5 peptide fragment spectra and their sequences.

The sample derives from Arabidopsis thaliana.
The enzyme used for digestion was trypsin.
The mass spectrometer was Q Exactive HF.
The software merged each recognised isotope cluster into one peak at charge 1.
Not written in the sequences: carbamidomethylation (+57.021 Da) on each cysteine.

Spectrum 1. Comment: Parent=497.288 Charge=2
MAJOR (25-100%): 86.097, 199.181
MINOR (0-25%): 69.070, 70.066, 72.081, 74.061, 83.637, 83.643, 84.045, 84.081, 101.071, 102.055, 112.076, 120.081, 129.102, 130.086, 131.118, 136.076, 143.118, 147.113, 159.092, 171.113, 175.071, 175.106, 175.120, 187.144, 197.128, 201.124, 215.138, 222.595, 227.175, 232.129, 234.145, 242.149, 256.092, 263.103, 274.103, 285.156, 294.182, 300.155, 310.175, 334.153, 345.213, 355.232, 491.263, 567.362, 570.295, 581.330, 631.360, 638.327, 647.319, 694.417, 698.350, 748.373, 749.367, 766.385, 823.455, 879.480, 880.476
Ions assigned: 147.113 y_1 | 294.182 y_2 | 581.330 y_5 | 694.417 y_6 | 823.455 y_7 | 880.476 y_8 | 171.113 b_2 | 300.155 b_3 | 129.102 y_1-H2O | 130.086 y_1-NH3 | 143.118 a_2 | 175.071 int. SS | 201.124 int. IS | 84.045 imm(E-H2O) | 84.081 imm(K-NH3) | 86.097 imm(L/I) | 102.055 imm(E) | 120.081 imm(F)
Peptide call: IGEISSIFK
Chance of being right: 90%

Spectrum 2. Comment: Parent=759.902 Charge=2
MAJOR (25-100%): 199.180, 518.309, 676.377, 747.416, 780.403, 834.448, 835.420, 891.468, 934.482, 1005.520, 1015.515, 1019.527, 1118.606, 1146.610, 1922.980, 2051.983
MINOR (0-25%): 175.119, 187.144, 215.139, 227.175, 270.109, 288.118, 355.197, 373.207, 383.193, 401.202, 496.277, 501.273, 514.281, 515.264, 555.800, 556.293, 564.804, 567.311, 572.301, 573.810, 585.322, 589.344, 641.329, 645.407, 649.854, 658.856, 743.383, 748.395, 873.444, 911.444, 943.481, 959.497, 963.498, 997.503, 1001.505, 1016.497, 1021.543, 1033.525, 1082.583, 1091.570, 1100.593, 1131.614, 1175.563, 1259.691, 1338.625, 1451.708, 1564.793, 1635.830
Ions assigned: 835.420 y_8 | 934.482 y_9 | 1005.520 y_10 | 1118.606 y_11 | 288.118 b_3 | 401.202 b_4 | 514.281 b_5 | 585.322 b_6 | 1100.593 y_11-H2O | 270.109 b_3-H2O | 383.193 b_4-H2O | 496.277 b_5-H2O | 567.311 b_6-H2O | 373.207 a_4
Peptide call: EGTLLAVSTTDNGIK
Chance of being right: 90%

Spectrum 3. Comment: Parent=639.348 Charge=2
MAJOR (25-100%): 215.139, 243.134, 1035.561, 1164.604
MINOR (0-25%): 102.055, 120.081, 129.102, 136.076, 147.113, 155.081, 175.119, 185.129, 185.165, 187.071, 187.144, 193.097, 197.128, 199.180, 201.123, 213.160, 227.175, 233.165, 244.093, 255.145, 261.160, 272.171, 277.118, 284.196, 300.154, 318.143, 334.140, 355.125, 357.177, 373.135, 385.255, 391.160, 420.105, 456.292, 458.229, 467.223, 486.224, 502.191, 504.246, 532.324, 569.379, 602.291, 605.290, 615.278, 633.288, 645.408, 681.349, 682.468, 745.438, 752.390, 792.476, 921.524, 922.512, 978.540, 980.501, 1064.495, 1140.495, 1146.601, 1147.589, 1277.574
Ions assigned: 175.119 y_1 | 272.171 y_2 | 385.255 y_3 | 532.324 y_4 | 645.408 y_5 | 792.476 y_6 | 921.524 y_7 | 978.540 y_8 | 1035.561 y_9 | 1164.604 y_10 | 243.134 b_2 | 300.154 b_3 | 357.177 b_4 | 486.224 b_5 | 633.288 b_6 | 255.145 y_2-NH3 | 1146.601 y_10-H2O | 615.278 b_6-H2O | 215.139 a_2 | 605.290 a_6 | 187.071 int. EG | 233.165 int. FL-CO | 244.093 int. EGG | 261.160 int. FL | 277.118 int. EF | 334.140 int. GEF | 373.135 int. EGGE | 391.160 int. GGEF | 102.055 imm(E) | 120.081 imm(F)
Peptide call: IEGGEFLFLPR
Chance of being right: 99%

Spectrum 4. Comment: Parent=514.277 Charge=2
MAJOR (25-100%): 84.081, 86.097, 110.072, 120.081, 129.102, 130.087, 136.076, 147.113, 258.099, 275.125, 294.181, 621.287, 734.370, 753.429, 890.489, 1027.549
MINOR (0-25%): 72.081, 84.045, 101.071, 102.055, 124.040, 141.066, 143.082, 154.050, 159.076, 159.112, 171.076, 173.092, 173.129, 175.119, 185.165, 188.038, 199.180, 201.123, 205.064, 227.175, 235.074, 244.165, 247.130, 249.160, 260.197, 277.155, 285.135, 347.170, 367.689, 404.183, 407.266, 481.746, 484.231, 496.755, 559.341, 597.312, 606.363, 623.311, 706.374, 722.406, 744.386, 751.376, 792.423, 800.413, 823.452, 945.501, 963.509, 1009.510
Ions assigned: 147.113 y_1 | 294.181 y_2 | 407.266 y_3 | 606.363 y_5 | 753.429 y_6 | 890.489 y_7 | 275.125 b_2 | 621.287 b_5 | 734.370 b_6 | 367.689 b_6++ | 129.102 y_1-H2O | 130.087 y_1-NH3 | 277.155 y_2-NH3 | 404.183 b_3-H2O | 247.130 a_2 | 706.374 a_6 | 1027.549 parent | 285.135 int. HF | 347.170 int. FAQ | 484.231 int. HFAQ | 84.045 imm(Q-NH3) | 84.081 imm(K-NH3) | 86.097 imm(L/I) | 101.071 imm(Q) | 110.072 imm(H) | 120.081 imm(F)
Peptide call: HHFAQLFK
Chance of being right: 99%

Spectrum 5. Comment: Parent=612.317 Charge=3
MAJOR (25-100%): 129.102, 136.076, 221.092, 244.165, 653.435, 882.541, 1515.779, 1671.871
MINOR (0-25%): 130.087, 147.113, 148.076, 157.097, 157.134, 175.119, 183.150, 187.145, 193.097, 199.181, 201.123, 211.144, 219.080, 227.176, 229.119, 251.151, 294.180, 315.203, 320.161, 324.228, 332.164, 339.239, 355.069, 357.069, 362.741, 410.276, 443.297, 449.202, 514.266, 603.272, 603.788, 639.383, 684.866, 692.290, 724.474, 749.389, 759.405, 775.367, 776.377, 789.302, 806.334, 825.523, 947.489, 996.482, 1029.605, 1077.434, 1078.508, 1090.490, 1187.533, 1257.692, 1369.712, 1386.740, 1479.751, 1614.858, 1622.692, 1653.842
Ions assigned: 147.113 y_1 | 244.165 y_2 | 315.203 y_3 | 443.297 y_4 | 653.435 y_6 | 724.474 y_7 | 362.741 y_7++ | 825.523 y_8 | 882.541 y_9 | 1029.605 y_10 | 1257.692 y_12 | 1386.740 y_13 | 1515.779 y_14 | 1614.858 y_15 | 1671.871 y_16 | 221.092 b_2 | 320.161 b_3 | 449.202 b_4 | 692.290 b_6 | 806.334 b_7 | 129.102 y_1-H2O | 130.087 y_1-NH3 | 1369.712 y_13-NH3 | 684.866 y_13-H2O++ | 749.389 y_14-H2O++ | 789.302 b_7-NH3 | 193.097 a_2 | 157.097 int. GV | 183.150 int. PL-CO | 201.123 int. VE-CO | 211.144 int. PL | 229.119 int. VE | 339.239 int. PLK | 410.276 int. APLK | 136.076 imm(Y)
Peptide call: YGVEENNFGTAPLKAPK
Chance of being right: 99%